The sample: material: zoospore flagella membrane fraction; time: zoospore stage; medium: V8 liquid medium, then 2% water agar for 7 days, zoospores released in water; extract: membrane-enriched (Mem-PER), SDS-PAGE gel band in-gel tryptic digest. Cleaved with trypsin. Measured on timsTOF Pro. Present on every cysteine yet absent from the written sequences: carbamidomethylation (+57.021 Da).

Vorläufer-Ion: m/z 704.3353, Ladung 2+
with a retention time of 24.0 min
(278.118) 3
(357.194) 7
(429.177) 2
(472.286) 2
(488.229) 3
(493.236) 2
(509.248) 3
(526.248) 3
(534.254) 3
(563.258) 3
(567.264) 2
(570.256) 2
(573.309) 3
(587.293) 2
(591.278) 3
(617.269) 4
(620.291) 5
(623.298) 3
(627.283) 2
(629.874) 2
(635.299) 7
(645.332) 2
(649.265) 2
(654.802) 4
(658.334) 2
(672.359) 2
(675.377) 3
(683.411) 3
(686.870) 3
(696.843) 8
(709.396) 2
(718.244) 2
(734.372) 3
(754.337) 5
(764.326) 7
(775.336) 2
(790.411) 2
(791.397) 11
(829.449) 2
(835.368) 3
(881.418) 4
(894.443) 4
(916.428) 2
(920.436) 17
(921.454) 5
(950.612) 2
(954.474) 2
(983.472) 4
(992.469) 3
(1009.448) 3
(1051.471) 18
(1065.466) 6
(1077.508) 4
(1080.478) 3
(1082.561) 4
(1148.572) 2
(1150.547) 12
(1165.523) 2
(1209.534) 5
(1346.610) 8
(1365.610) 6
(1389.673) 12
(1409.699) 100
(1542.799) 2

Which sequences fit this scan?
AWVMEGVTGSGEGK
Chance of being right: 0.99
Other contenders: none

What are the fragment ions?
  1051.47 y_11
  920.44 y_10
  1150.55 y_12
  791.40 y_9
  357.19 b_3
  635.30 y_7
  617.27 b_5
  488.23 b_4
  526.25 y_11++
  534.25 y_6
  734.37 y_8
  567.26 y_12-NH3++

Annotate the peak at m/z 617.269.
The ion b_5 gives the peak at m/z 617.269; it corresponds to the first 5 residues (AWVME), charge 1+.